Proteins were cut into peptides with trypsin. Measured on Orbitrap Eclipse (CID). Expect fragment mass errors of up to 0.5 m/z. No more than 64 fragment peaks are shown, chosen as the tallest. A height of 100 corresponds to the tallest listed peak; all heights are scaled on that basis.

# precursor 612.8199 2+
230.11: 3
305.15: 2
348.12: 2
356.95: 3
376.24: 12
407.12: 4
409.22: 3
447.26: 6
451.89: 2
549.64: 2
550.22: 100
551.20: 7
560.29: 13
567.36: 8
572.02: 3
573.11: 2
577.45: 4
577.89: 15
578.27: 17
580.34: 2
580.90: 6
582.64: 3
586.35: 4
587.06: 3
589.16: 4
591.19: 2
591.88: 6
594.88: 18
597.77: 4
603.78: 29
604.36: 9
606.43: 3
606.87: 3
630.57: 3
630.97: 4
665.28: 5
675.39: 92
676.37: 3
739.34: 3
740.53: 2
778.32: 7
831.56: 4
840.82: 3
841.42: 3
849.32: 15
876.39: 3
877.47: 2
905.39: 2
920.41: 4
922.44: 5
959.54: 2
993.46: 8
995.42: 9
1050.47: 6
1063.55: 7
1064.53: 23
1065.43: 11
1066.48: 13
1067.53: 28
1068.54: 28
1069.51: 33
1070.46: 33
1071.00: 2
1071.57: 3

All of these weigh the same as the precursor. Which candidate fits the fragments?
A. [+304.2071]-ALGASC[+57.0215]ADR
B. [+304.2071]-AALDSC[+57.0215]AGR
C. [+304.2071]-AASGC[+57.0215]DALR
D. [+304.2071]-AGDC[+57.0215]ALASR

B
Matched b and y ions by option: 3 for A, 11 for B, 6 for C and 3 for D.

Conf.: secure, 99%
Explained peaks: 550.22 -> y5; 665.28 -> y6; 778.32 -> y7; 849.32 -> y8; 376.24 -> b1; 447.26 -> b2; 560.29 -> b3; 675.39 -> b4; 922.44 -> b6; 993.46 -> b7; 1050.47 -> b8; 603.78 -> precursor-H2O 2+; 551.20 -> y5 isotope; 676.37 -> b4 isotope